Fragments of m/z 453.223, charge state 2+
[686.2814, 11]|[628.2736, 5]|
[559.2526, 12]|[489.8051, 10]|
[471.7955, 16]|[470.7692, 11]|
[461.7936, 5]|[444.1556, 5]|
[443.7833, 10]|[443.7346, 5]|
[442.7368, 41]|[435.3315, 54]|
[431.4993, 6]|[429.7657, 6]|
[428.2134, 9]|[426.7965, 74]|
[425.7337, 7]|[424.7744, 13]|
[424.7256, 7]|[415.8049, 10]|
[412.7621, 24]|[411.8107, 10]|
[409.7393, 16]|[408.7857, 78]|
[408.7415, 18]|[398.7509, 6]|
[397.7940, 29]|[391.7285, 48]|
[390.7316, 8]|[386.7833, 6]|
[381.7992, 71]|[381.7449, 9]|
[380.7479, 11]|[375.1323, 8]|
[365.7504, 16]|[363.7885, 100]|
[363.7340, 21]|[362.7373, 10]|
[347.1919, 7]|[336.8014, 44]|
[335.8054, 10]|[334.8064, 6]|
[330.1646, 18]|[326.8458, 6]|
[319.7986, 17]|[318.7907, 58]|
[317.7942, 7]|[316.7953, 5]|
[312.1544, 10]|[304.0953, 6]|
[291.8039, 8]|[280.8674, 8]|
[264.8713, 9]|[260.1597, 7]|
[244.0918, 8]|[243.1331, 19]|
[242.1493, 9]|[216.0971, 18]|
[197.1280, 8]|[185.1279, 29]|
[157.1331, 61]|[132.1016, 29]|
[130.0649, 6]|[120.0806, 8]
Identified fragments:
ion	m/z
y1+ +L	132.1016
y2+ +Q	260.1597
y3+ +S	347.1919
b2+ +AL	185.1279
b6+	559.2526
y2-H2O+	242.1493
y2-NH3+	243.1331
y3-NH3+	330.1646
b7-H2O+	628.2736
a2+	157.1331
Match: ALMDGASQL - secure
PTMs: none
Chemical formula: C37H64N10O14S
Calculated monoisotopic mass: 904.4324 Da
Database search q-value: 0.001
Protein's organism: Homo sapiens
Precursor neutral mass: 904.431 Da

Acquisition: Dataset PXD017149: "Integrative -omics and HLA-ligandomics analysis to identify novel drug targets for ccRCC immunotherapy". The sample was prepared from Homo sapiens. HLA class I (W6/32) and class II (Tü39, L243) peptide complexes immunoaffinity purified from tissue; peptides analysed by reversed-phase nanoLC-MS/MS on LTQ Orbitrap, five technical replicates per sample; Proteome Discoverer search, unspecific cleavage, 5% FDR. Sample conditions: material: tumor tissue; clinical group: clear cell renal cell carcinoma; extract: HLA class I peptides (W6/32 immunoprecipitation). The peptides were analyzed without enzymatic digestion. Fragmentation was carried out by HCD, with LTQ Orbitrap as the instrument.